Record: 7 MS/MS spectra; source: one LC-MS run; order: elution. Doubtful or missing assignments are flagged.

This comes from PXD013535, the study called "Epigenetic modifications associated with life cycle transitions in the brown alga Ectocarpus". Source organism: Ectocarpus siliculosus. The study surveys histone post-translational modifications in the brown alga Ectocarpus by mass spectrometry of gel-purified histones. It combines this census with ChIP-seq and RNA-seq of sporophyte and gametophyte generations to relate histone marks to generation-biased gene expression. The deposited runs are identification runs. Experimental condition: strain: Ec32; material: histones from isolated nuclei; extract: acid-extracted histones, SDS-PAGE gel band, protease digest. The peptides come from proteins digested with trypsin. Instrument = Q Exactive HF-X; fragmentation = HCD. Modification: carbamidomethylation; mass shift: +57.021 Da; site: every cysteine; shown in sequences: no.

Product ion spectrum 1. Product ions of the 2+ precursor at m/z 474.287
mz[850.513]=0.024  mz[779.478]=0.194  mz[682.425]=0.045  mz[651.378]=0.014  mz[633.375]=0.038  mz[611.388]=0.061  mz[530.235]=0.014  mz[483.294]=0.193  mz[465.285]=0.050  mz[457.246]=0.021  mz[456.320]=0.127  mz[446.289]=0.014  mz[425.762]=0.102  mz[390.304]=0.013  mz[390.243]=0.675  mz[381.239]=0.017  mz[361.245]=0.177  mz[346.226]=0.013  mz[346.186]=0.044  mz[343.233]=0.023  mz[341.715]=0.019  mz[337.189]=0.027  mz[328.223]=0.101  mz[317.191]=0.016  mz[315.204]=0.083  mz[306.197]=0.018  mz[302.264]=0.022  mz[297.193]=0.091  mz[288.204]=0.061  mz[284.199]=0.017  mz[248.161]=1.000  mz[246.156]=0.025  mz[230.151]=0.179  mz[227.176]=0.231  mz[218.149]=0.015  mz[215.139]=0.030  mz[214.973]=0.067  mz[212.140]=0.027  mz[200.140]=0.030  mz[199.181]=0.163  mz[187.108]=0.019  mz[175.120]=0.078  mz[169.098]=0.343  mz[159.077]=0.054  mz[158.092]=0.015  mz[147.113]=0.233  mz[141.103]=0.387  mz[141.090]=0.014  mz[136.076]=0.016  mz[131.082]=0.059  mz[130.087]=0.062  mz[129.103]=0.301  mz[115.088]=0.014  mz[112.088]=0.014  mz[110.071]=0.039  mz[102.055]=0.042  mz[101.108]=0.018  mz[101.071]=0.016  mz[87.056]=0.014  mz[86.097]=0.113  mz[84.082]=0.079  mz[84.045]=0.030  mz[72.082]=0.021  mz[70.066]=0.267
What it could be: not identified

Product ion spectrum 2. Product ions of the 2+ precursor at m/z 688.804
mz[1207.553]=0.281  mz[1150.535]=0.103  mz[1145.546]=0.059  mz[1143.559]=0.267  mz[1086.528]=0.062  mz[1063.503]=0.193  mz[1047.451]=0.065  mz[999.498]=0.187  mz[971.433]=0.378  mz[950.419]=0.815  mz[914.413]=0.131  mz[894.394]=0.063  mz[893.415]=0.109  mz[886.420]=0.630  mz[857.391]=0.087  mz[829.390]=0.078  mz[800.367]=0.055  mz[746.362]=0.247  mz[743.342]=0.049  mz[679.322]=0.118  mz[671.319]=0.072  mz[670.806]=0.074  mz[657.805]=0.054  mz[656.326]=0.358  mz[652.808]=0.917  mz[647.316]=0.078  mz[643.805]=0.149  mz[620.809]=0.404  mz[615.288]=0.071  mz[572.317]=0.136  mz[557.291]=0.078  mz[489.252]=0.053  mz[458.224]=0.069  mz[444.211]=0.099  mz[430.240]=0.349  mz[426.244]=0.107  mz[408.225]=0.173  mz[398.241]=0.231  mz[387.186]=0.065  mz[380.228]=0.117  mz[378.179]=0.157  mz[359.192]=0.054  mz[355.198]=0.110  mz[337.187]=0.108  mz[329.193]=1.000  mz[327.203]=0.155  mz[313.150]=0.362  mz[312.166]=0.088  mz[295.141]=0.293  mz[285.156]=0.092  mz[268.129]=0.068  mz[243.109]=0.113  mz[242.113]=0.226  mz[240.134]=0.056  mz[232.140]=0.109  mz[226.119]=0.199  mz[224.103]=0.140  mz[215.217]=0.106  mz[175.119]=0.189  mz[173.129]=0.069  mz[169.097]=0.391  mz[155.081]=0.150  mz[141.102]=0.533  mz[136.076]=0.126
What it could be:
1. AGGGYGGGGGAGYYGR (confidence 0.90)
PTMs: none
Ions assigned:
m/z 136.076: immonium Y
m/z 175.119: y1
m/z 232.140: y2
m/z 243.109: b4
m/z 378.179: y3-NH3
m/z 615.288: y5
m/z 743.342: y7
m/z 800.367: y8
m/z 857.391: y9
m/z 914.413: y10
m/z 971.433: y11

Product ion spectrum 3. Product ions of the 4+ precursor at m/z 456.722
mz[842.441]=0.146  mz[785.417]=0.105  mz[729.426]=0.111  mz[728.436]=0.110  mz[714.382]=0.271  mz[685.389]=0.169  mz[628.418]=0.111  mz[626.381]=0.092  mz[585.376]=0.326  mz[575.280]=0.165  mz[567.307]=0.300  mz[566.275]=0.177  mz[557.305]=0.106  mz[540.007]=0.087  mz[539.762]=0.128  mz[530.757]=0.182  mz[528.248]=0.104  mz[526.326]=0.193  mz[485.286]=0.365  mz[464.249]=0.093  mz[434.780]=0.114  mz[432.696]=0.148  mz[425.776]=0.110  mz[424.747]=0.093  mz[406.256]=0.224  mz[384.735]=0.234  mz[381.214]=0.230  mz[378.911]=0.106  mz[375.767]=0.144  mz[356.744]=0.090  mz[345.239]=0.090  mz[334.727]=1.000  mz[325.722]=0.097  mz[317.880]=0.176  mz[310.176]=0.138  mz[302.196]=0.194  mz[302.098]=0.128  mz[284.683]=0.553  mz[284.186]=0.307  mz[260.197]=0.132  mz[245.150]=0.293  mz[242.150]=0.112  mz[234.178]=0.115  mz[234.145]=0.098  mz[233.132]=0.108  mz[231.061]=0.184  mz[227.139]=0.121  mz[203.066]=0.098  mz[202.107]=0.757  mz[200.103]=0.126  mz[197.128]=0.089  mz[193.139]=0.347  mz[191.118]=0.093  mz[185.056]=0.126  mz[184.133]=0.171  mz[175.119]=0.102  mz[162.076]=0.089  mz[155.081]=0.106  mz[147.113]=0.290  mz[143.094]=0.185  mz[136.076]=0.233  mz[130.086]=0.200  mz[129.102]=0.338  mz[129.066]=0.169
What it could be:
1. DDAAKEPHLTAFM(+15.99)AYK (confidence 0.99)
PTMs: oxidation on M13
Ions assigned:
m/z 129.102: y1-H2O
m/z 130.086: y1-NH3
m/z 136.076: immonium Y
m/z 147.113: y1
m/z 203.066: a2
m/z 231.061: b2
m/z 302.098: b3
m/z 310.176: y2
m/z 381.214: y3
m/z 432.696: b8++
m/z 464.249: y4-CH4SO
m/z 528.248: y4
m/z 530.757: b10-H2O++
m/z 539.762: b10++
m/z 566.275: b11-H2O++
m/z 575.280: b11++

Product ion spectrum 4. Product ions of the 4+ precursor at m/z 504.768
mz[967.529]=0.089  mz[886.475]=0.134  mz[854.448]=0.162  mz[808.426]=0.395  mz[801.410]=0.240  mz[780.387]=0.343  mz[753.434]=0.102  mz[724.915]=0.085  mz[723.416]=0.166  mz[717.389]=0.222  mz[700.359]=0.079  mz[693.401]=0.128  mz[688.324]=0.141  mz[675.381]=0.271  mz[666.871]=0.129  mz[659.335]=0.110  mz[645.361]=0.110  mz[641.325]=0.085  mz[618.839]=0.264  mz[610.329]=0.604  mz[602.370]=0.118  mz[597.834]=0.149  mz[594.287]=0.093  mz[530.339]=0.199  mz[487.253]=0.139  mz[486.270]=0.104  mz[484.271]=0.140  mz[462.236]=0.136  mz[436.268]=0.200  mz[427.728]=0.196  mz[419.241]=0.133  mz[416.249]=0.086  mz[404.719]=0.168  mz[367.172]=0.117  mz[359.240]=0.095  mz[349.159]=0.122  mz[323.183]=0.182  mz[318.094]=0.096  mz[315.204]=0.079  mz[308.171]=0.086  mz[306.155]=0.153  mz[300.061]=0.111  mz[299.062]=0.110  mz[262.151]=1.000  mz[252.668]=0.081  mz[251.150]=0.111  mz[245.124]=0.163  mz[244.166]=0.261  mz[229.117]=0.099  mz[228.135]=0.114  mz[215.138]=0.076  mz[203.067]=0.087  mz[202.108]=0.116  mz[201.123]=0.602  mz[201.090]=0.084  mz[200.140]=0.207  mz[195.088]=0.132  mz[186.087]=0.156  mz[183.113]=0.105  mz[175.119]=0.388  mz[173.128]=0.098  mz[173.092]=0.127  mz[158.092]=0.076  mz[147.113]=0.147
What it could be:
1. KEISNSYNILHDSGVALR (confidence 0.90)
PTMs: none
Ions assigned:
m/z 158.092: y1-NH3
m/z 175.119: y1
m/z 323.183: y9+++
m/z 359.240: y3
m/z 427.728: y8++
m/z 484.271: y9++
m/z 597.834: y11++
m/z 641.325: b6-H2O
m/z 659.335: b6
m/z 700.359: y7-NH3
m/z 717.389: y7
m/z 854.448: y8
m/z 967.529: y9
Likely co-fragmented peptide: KGHLLTVTRDDLVGQYIGHTAPK (5+, m/z 504.68): y1 147.113, y2 244.166, y3 315.204, y4 416.249, b4 436.268, y6 610.329, y7 723.416, y8 886.475

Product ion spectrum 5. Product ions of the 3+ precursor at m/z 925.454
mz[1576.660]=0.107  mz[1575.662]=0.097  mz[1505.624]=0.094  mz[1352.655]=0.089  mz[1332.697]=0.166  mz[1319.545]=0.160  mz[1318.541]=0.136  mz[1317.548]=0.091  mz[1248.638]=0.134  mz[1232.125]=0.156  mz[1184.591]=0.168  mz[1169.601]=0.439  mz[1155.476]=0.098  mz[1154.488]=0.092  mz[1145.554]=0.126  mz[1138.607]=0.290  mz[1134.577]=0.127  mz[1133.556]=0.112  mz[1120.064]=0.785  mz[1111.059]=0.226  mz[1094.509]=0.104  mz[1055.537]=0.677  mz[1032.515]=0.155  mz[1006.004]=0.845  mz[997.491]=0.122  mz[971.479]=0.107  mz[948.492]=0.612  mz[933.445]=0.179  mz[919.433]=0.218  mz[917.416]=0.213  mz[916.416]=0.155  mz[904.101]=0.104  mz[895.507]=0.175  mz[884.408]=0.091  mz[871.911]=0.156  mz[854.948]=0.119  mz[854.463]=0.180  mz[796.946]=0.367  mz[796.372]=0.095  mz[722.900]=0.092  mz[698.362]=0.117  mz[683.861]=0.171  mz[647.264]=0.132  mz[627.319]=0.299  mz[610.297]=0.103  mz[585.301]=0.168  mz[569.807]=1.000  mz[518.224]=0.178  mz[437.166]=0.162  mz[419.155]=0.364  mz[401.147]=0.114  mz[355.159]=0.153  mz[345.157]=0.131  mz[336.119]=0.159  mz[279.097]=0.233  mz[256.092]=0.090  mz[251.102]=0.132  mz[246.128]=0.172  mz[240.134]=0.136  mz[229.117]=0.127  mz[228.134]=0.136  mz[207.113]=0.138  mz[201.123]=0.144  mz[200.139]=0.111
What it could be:
1. YDGTVEVDGMDLILDGQRVPTSHTR (confidence 0.99)
PTMs: none
Ions assigned:
m/z 201.123: internal TV
m/z 229.117: internal VE
m/z 251.102: a2
m/z 279.097: b2
m/z 336.119: b3
m/z 419.155: b4-H2O
m/z 437.166: b4
m/z 518.224: b5-H2O
m/z 569.807: y10++
m/z 627.319: y11++
m/z 647.264: b6-H2O
m/z 683.861: y12++
m/z 698.362: y6
m/z 796.946: y14++
m/z 854.463: y15++
m/z 948.492: y17++
m/z 997.491: y18-NH3++
m/z 1006.004: y18++
m/z 1055.537: y19++
m/z 1111.059: y20-H2O++
m/z 1120.064: y20++
m/z 1138.607: y10
m/z 1169.601: y21++
m/z 1248.638: y23++

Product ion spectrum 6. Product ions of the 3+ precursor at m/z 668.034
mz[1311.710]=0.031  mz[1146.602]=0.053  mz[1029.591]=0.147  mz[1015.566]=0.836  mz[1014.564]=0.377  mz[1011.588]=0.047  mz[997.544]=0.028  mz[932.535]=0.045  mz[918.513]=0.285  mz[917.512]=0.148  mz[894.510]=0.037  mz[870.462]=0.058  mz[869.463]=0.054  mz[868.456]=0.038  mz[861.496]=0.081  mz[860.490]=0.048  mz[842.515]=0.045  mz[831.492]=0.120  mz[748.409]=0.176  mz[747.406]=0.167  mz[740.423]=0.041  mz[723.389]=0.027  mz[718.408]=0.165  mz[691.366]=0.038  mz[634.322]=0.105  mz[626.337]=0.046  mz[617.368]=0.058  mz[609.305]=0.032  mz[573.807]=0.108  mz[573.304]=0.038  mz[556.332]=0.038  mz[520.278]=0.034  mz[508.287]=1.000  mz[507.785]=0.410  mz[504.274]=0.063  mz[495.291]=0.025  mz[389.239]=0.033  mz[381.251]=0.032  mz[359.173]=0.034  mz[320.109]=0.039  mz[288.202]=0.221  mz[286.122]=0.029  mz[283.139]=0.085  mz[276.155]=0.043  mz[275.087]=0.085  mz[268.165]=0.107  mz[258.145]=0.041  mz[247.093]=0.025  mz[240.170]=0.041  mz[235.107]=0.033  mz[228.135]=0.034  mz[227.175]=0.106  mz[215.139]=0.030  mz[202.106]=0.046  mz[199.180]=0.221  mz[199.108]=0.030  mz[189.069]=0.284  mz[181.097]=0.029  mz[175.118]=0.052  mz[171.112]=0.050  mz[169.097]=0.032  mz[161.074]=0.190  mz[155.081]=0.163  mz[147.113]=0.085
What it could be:
1. LIFSETPANPTLTLTDIR (confidence 0.99)
PTMs: none
Ions assigned:
m/z 175.118: y1
m/z 199.180: a2
m/z 227.175: b2
m/z 288.202: y2
m/z 504.274: y4
m/z 691.366: b6
m/z 718.408: y6
m/z 831.492: y7
m/z 932.535: y8
m/z 1011.588: y9-H2O
m/z 1029.591: y9
Likely co-fragmented peptide: GMMPGILNMLEK (2+, m/z 667.34): y1 147.113, b2 189.069, y2 276.155, b3 320.109, y3 389.239, y4 520.278, y5 634.322, y6 747.406, y7 860.490, y8 917.512, y9 1014.564

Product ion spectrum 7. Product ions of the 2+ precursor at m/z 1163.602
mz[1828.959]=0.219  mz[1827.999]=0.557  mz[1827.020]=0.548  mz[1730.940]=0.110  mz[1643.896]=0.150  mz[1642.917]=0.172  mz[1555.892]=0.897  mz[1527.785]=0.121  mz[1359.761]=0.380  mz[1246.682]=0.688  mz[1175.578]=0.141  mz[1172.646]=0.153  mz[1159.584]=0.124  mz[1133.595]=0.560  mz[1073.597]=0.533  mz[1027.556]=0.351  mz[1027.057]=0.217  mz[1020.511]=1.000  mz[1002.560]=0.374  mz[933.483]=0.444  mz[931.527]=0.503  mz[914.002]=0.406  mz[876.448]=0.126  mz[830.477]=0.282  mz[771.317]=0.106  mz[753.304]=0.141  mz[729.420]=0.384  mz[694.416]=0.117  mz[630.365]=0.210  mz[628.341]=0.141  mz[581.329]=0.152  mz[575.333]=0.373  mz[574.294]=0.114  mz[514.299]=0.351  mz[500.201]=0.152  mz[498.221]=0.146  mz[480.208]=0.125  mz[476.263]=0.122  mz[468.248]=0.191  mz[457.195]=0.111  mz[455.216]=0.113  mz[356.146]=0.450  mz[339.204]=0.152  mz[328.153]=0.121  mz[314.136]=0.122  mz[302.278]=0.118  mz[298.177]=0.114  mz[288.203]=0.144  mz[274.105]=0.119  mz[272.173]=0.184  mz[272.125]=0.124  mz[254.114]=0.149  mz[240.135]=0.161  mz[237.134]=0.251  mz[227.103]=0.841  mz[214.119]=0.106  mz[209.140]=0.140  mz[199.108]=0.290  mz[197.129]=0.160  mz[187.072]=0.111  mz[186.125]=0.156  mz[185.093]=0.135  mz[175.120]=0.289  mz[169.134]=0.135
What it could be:
1. DASPEPSSPVILISGFTNPELR (confidence 0.99)
PTMs: none
Ions assigned:
m/z 169.134: internal PV-CO
m/z 175.120: y1
m/z 185.093: internal SP
m/z 187.072: b2
m/z 197.129: internal PV
m/z 199.108: internal PE-CO
m/z 227.103: internal PE
m/z 254.114: internal PSS-H2O
m/z 272.125: internal PSS
m/z 274.105: b3
m/z 288.203: y2
m/z 314.136: internal SPE
m/z 468.248: internal PSSPV
m/z 498.221: internal PEPSS
m/z 500.201: b5
m/z 514.299: y4
m/z 581.329: internal PSSPVI
m/z 628.341: y5
m/z 753.304: b8-H2O
m/z 771.317: b8
m/z 876.448: y7
m/z 914.002: y17++
m/z 933.483: y8
m/z 1020.511: y9
m/z 1027.057: y19++
m/z 1027.556: y19++ M+1
m/z 1133.595: y10
m/z 1175.578: b12-H2O
m/z 1246.682: y11
m/z 1359.761: y12
m/z 1555.892: y14
m/z 1642.917: y15
m/z 1827.020: y17